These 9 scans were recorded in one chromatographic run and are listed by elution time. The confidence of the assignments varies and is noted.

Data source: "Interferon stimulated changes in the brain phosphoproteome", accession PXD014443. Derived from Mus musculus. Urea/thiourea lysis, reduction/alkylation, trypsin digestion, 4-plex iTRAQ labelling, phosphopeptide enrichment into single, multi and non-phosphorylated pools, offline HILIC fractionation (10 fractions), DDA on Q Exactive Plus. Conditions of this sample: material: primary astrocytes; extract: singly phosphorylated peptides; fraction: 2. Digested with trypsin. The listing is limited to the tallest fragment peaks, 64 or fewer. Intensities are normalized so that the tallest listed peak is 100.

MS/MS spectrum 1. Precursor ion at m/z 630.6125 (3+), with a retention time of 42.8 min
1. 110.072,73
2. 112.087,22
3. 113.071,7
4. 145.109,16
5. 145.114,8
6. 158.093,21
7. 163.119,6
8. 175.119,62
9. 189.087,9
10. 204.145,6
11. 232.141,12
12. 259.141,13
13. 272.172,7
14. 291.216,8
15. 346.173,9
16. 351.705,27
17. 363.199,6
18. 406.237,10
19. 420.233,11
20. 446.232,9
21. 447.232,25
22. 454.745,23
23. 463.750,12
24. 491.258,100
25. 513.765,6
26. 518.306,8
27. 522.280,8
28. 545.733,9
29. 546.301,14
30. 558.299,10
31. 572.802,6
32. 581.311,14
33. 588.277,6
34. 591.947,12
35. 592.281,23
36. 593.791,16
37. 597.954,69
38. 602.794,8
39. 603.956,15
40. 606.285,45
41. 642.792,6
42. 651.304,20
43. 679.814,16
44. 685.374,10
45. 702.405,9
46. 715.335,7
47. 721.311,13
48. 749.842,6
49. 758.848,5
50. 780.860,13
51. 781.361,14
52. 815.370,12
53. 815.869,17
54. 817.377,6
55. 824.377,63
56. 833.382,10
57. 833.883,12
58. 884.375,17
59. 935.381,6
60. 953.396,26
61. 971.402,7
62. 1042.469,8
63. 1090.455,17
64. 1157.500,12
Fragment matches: y1 +R at 175.119, y3 +ST at 363.199, y5 +GA at 491.258, y6 +D at 606.285, y7 +D at 721.311, y8 +Y at 884.375, b1 +(itraq4)-S at 232.141, b3 +TN at 447.232, b4 +V at 546.301, b5 +R at 702.405, b5 2+ at 351.705, b6 2+ +H at 420.233, y1-NH3 at 158.093, y2-NH3 at 259.141, y3-NH3 at 346.173, y6-H2O at 588.277, y9-H3PO4 at 953.396, y10-H3PO4 at 1090.455, y10-H3PO4 2+ at 545.733, y14-H3PO4 2+ at 780.860, b5-NH3 at 685.374, b7-H3PO4 2+ at 454.745, b9-H3PO4 2+ at 593.791, b10-H3PO4 2+ at 651.304, b11-H3PO4 2+ at 679.814, b12-H3PO4 2+ at 715.335, b13-H3PO4 2+ at 758.848, a1 at 204.145, a4 at 518.306, precursor-H3PO4 3+ at 597.954, int ST at 189.087, imm(H) at 110.072, imm(R-NH3) at 112.087, intact tag at 145.109, y14-H3PO4 2+ isotope at 781.361
Best hit: (itraq4)-STNVRHS(ph)YDDGASTR
Conf.: very high
Taxon: Mus musculus

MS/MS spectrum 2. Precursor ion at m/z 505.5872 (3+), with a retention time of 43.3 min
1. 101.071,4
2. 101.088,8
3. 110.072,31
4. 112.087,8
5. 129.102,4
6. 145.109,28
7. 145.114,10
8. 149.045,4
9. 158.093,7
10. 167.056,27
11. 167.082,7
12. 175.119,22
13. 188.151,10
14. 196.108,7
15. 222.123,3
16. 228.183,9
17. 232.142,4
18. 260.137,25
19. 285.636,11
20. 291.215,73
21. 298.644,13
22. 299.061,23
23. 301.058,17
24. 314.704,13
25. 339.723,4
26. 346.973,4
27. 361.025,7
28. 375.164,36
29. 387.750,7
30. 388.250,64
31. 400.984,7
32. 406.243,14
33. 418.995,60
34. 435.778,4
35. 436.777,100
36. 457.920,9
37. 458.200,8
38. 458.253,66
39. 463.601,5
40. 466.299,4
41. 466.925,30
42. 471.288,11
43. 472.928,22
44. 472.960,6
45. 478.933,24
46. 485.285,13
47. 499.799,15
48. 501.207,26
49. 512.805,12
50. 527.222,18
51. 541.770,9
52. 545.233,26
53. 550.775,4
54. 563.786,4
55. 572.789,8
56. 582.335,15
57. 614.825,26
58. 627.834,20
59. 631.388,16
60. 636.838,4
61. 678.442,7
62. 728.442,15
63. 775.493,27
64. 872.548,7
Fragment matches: y1 +K(itraq4) at 291.215, y2 +D at 406.243, y3 +K(itraq4) at 678.442, y3 2+ at 339.723, y4 +P at 775.493, y4 2+ at 388.250, y5 +P at 872.548, y5 2+ at 436.777, b1 +(itraq4)-D at 260.137, b2 +D at 375.164, y6-H3PO4 2+ at 471.288, b3-H2O at 458.200, b4-H3PO4 at 545.233, b8-H3PO4 2+ at 563.786, a1 at 232.142, precursor-H3PO4 3+ at 472.928, int PK(itraq4)D at 485.285, int PPK(itraq4)D at 582.335, intact tag at 145.109
Best hit: (itraq4)-DDTS(ph)PPK(itraq4)DK(itraq4)
Conf.: very high
Taxon: Mus musculus

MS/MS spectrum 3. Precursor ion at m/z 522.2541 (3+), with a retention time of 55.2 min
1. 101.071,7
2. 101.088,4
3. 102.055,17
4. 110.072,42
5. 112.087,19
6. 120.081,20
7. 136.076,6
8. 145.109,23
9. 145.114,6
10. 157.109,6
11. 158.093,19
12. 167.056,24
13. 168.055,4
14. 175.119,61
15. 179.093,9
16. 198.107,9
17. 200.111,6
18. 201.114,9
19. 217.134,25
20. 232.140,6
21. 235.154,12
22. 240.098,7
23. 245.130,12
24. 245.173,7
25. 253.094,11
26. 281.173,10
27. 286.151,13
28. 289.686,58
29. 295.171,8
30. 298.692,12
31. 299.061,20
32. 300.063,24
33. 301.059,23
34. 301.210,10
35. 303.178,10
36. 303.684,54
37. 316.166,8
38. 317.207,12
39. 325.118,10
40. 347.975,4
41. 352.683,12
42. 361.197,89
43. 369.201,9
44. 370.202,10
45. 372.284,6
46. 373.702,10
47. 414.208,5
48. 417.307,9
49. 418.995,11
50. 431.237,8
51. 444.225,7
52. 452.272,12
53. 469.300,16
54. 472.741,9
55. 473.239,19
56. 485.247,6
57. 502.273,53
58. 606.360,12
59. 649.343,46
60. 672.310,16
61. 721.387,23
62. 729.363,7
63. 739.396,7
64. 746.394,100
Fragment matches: y1 +R at 175.119, y2 +Q at 303.178, y3 +Q at 431.237, y4 +A at 502.273, y5 +F at 649.343, y6 +P at 746.394, y6 2+ at 373.702, b1 +(itraq4)-R at 301.210, y1-H2O at 157.109, y1-NH3 at 158.093, y2-NH3 at 286.151, y3-NH3 at 414.208, y4-NH3 at 485.247, y6-NH3 at 729.363, b3-H3PO4 at 469.300, b3-H3PO4 2+ at 235.154, b4-H3PO4 at 606.360, b4-H3PO4 2+ at 303.684, b5-H3PO4 at 721.387, b5-H3PO4 2+ at 361.197, a2 at 372.284, int PF-CO at 217.134, int PF at 245.130, int HD at 253.094, int PFA at 316.166, int PFAQ at 444.225, imm(Q) at 101.071, imm(H) at 110.072, imm(R-NH3) at 112.087, imm(F) at 120.081, intact tag at 145.109
Best hit: (itraq4)-RVS(ph)HDPFAQQR
Conf.: very high
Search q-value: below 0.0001
Taxon: Mus musculus

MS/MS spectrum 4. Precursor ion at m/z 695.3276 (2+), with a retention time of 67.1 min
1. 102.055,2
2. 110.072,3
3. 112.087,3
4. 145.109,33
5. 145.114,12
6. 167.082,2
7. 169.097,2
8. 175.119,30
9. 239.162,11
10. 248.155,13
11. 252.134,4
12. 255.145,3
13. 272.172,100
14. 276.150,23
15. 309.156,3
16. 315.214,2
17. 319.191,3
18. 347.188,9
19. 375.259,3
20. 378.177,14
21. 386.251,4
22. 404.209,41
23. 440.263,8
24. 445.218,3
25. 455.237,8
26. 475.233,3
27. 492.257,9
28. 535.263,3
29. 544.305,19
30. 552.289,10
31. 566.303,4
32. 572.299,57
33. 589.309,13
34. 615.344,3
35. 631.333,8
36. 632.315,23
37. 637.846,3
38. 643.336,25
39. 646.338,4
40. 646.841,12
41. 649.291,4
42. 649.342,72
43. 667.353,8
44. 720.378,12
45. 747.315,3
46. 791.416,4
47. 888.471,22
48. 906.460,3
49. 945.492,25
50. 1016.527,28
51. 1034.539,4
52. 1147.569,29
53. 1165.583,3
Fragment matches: y1 +R at 175.119, y2 +P at 272.172, y7 at 747.315, b1 +(itraq4)-M at 276.150, b2 +A at 347.188, b3 +G at 404.209, b5 +PA at 572.299, b6 +A at 643.336, y2-NH3 at 255.145, y5-H3PO4 at 455.237, y6-H3PO4 at 552.289, y7-H3PO4 at 649.342, y8-H3PO4 at 720.378, y9-H3PO4 at 791.416, y10-H3PO4 at 888.471, y11-H3PO4 at 945.492, y12-H3PO4 at 1016.527, a1 at 248.155, a2 at 319.191, a5 at 544.305, a6 at 615.344, precursor-H3PO4 2+ at 646.338, int PA at 169.097, int PPG at 252.134, int PPGG at 309.156, imm(R-NH3) at 112.087, intact tag at 145.109
Best hit: (itraq4)-MAGPAAPPGGS(ph)PR
Conf.: very high
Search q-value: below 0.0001
Taxon: Mus musculus

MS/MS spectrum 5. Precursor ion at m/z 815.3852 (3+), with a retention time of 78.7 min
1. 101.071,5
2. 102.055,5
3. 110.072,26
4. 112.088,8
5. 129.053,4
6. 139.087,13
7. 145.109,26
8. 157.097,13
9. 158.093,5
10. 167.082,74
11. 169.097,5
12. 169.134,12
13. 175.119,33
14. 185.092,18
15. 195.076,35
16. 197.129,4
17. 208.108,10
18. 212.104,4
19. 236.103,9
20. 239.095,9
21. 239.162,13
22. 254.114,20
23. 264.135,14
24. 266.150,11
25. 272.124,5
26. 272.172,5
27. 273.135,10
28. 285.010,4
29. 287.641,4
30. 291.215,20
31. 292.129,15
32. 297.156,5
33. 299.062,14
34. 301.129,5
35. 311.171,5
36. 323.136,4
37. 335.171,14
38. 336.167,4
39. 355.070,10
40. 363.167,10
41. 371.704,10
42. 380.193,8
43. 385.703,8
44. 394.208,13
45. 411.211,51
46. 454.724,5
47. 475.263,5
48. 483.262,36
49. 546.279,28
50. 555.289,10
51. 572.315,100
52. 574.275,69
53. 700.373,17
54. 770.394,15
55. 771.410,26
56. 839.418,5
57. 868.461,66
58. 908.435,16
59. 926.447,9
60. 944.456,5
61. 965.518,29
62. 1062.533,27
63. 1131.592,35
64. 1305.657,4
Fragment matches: y1 +R at 175.119, y5 at 475.263, y6 +P at 572.315, y7 +Q at 700.373, y8 +A at 771.410, y9 +P at 868.461, y10 +P at 965.518, y10 2+ at 483.262, b2 +(itraq4)-EH at 411.211, b3 +Y at 574.275, b3 2+ at 287.641, b4 2+ +P at 336.167, b5 +V at 770.394, b5 2+ at 385.703, b7 +SS at 944.456, y1-NH3 at 158.093, y6-NH3 at 555.289, y12-H3PO4 at 1131.592, y14-H3PO4 at 1305.657, b6-H2O at 839.418, b7-H2O at 926.447, a3 at 546.279, int GV at 157.097, int SP-H2O at 167.082, int PA at 169.097, int PV-CO at 169.134, int SP at 185.092, int PV at 197.129, int PGG at 212.104, int SSP-H2O at 254.114, int PPA at 266.150, int SSP at 272.124, int HY-CO at 273.135, int PAQ at 297.156, int HY at 301.129, int PGGV at 311.171, int PPAQ at 394.208, imm(Q) at 101.071, imm(E) at 102.055, imm(H) at 110.072, imm(R-NH3) at 112.088, intact tag at 145.109
Best hit: (itraq4)-EHYPVSSPSSPS(ph)PPAQPGGVSR
Conf.: moderate
Next best: (itraq4)-EHYPVSSPSS(ph)PSPPAQPGGVSR (very low)
Positional isomers that this scan does not fully resolve.
Taxon: Mus musculus

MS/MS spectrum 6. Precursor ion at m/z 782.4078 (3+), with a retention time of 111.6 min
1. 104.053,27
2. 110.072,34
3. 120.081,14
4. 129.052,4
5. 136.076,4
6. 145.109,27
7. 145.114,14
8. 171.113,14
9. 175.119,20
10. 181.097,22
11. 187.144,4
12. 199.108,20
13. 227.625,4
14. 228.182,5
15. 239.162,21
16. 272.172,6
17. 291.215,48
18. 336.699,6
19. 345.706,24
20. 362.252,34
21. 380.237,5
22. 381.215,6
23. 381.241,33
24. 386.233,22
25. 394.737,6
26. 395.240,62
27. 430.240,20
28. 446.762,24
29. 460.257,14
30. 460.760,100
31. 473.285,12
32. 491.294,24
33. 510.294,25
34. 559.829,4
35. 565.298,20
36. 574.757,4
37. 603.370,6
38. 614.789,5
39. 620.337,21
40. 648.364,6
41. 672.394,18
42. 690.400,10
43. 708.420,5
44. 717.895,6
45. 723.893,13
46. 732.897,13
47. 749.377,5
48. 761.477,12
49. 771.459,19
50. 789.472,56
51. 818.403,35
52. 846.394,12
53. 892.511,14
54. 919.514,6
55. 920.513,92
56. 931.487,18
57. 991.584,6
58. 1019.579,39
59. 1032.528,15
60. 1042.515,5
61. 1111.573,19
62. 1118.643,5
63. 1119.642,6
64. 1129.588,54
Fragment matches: y1 +K(itraq4) at 291.215, y2 +A at 362.252, y3 +E at 491.294, y4 +E at 620.337, y5 +E at 749.377, b3 +(itraq4)-K(itraq4)GE at 603.370, b4 +S at 690.400, b4 2+ at 345.706, b5 +V at 789.472, b5 2+ at 395.240, b6 +M at 920.513, b6 2+ at 460.760, b7 +V at 1019.579, b7 2+ at 510.294, b8 +V at 1118.643, b8 2+ at 559.829, y3-H2O at 473.285, y6-H3PO4 at 818.403, y7-H3PO4 at 931.487, y8-H3PO4 at 1032.528, y9-H3PO4 at 1129.588, y9-H3PO4 2+ at 565.298, b4-H2O at 672.394, b4-H2O 2+ at 336.699, b5-H2O at 771.459, b5-H2O 2+ at 386.233, a5 at 761.477, a6 at 892.511, a7 at 991.584, int PT-CO at 171.113, int PT-H2O at 181.097, int PT at 199.108, imm(M) at 104.053, intact tag at 145.109, b8 isotope at 1119.642
Best hit: (itraq4)-K(itraq4)GESVMVVPTLS(ph)EEEAK(itraq4)
Conf.: very high
Taxon: Mus musculus

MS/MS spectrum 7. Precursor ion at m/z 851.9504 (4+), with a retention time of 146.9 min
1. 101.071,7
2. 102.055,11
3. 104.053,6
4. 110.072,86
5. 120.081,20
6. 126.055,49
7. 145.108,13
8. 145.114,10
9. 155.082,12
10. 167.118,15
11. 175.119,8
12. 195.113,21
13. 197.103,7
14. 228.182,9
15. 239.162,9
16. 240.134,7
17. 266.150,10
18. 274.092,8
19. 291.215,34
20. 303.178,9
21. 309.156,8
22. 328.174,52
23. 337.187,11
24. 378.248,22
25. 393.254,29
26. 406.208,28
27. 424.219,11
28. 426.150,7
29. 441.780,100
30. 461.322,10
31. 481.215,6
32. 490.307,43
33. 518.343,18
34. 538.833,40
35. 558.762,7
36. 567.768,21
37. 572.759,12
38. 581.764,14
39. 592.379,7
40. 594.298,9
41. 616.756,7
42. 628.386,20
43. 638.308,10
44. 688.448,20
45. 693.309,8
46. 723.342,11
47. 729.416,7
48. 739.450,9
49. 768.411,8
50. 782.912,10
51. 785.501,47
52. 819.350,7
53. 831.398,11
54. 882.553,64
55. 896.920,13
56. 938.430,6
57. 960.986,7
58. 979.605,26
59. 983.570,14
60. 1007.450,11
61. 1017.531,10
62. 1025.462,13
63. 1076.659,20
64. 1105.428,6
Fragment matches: y1 +K(itraq4) at 291.215, y3 +GI at 461.322, y4 +G at 518.343, y6 +GL at 688.448, y7 +P at 785.501, y7 2+ at 393.254, y8 +P at 882.553, y8 2+ at 441.780, y9 +P at 979.605, y9 2+ at 490.307, y10 +P at 1076.659, y10 2+ at 538.833, b2 +(itraq4)-NS(ph) at 426.150, b5 +PGL at 693.309, b15 2+ at 831.398, b16 2+ +M at 896.920, b2-H3PO4 at 328.174, b7-H2O at 819.350, int PG at 155.082, int PP-CO at 167.118, int PP at 195.113, int PAA at 240.134, int PPA at 266.150, int PPAA at 337.187, int PPAAS at 424.219, imm(M) at 104.053, imm(H) at 110.072, intact tag at 145.108
Best hit: (itraq4)-NS(ph)PGLGSLVSPHGPHMPPAASIPPPPGLGGIK(itraq4)
Conf.: high
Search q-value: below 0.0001
Taxon: Mus musculus

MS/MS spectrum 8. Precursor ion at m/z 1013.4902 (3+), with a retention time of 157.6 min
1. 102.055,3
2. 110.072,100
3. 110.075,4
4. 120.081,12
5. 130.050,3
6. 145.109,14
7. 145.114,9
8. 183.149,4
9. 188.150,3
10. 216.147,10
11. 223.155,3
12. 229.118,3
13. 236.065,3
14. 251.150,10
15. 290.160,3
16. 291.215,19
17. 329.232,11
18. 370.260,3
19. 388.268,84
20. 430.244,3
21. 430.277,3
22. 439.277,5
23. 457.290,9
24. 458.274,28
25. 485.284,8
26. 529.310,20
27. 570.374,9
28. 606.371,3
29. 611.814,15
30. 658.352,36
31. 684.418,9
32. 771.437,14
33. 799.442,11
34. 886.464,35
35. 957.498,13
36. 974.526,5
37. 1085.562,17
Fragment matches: y1 +K(itraq4) at 291.215, y2 +P at 388.268, b1 +(itraq4)-A at 216.147, b2 +L at 329.232, b3 +E at 458.274, b4 +A at 529.310, b5 +E at 658.352, b6 +L at 771.437, b7 +D at 886.464, b8 +A at 957.498, b9 +Q at 1085.562, b10 2+ +H at 611.814, y2-H2O at 370.260, y3-H3PO4 at 457.290, y4-H3PO4 at 570.374, y5-H3PO4 at 684.418, y6-H3PO4 at 799.442, a1 at 188.150, a3 at 430.277, int HL-CO at 223.155, int LD at 229.118, int HL at 251.150, imm(E) at 102.055, imm(H) at 110.072, imm(F) at 120.081, intact tag at 145.109
Best hit: (itraq4)-ALEAELDAQHLSETFDNIDNLS(ph)PK(itraq4)
Conf.: very high
Taxon: Mus musculus

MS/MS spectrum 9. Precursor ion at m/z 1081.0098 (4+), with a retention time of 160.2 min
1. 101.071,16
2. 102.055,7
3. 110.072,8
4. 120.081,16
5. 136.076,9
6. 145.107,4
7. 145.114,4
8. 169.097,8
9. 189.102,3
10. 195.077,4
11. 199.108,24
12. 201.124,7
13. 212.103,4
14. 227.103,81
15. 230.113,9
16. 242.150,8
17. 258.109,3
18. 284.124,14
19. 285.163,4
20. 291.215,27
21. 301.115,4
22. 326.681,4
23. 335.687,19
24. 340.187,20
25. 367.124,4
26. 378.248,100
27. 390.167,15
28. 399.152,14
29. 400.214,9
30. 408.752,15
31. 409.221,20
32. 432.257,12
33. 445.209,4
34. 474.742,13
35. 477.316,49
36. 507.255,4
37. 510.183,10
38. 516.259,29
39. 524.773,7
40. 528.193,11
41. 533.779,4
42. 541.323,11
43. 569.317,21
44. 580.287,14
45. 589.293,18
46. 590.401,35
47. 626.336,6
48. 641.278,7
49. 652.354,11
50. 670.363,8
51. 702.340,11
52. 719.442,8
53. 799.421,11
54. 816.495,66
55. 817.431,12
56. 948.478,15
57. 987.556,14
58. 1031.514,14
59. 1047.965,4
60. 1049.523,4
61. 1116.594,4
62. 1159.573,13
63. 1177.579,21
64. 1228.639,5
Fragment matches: y1 +K(itraq4) at 291.215, y2 +S at 378.248, y3 +V at 477.316, y4 +L at 590.401, y5 +E at 719.442, y6 +P at 816.495, y6 2+ at 408.752, y8 +GN at 987.556, y9 +E at 1116.594, b3 +(itraq4)-SSI at 432.257, b4 +H at 569.317, b4 2+ at 285.163, b5 +T at 670.363, b5 2+ at 335.687, b6 +F at 817.431, b6 2+ at 409.221, b7 +M at 948.478, b7 2+ at 474.742, b8 +T at 1049.523, b9 +Q at 1177.579, b9 2+ at 589.293, b11 2+ +PE at 702.340, b5-H2O at 652.354, b5-H2O 2+ at 326.681, b6-H2O at 799.421, b6-H2O 2+ at 400.214, b8-H2O at 1031.514, b8-H2O 2+ at 516.259, b9-H2O at 1159.573, b9-H2O 2+ at 580.287, a4 at 541.323, int PA at 169.097, int PE-CO at 199.108, int SI at 201.124, int NP at 212.103, int PE at 227.103, int TQ at 230.113, int IQ at 242.150, int QE at 258.109, int PAD at 284.124, int EGN at 301.115, int PEL at 340.187, int PADD at 399.152, int PADDE at 528.193, int PADDEL at 641.278, imm(Q) at 101.071, imm(E) at 102.055, imm(H) at 110.072, imm(F) at 120.081, imm(Y) at 136.076
Best hit: (itraq4)-SSIHTFMTQPEY(ph)PADDELSQSFLDIQEGNPELVSK(itraq4)
Conf.: very low
Next best: (itraq4)-SSIHTFMTQPEYPADDELS(ph)QSFLDIQEGNPELVSK(itraq4) (very low); (itraq4)-SSIHTFMTQPEYPADDELSQS(ph)FLDIQEGNPELVSK(itraq4) (very low)
Positional isomers that this scan does not fully resolve.
Taxon: Mus musculus